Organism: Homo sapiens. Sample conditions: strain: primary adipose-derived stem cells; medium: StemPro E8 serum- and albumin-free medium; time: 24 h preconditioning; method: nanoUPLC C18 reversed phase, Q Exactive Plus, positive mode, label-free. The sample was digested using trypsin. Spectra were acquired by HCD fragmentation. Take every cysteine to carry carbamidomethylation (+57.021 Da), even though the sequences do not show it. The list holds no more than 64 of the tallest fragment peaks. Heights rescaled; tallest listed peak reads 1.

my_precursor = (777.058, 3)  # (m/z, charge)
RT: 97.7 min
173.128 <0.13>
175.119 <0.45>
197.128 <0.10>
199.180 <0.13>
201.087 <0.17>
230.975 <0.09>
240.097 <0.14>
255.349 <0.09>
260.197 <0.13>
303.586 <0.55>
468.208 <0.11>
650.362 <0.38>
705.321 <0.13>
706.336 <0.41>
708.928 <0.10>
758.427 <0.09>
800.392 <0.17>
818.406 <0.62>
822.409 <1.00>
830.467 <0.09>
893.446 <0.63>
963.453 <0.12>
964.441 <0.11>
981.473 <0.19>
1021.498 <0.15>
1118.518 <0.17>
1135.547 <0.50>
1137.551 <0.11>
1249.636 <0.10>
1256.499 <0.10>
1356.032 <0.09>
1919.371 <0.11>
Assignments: y_1 (175.119); b_2-NH3 (240.097); b_4-NH3 (468.208); y_5 (650.362); b_6 (705.321); b_7-H2O (800.392); b_7 (818.406); y_7 (822.409); y_8 (893.446); b_8-H2O (963.453); b_8-NH3 (964.441); b_8 (981.473); y_9 (1021.498); y_10-NH3 (1118.518); y_10 (1135.547)
Top candidate: QQLDYGIYVINQAGDTIFNR as its M+1 isotope
Chance of being right: 90%
Not ruled out: -
Modified residues: none
Elemental formula: C104H158N28O33
Theoretical neutral mass: 2327.1546 Da
Intensity explained: 65%
Bond coverage: 9 of 19
Protein's organism: Homo sapiens
Residues the ladder does not order: Q1-G6, V9-I10, G14-D15, T16-N19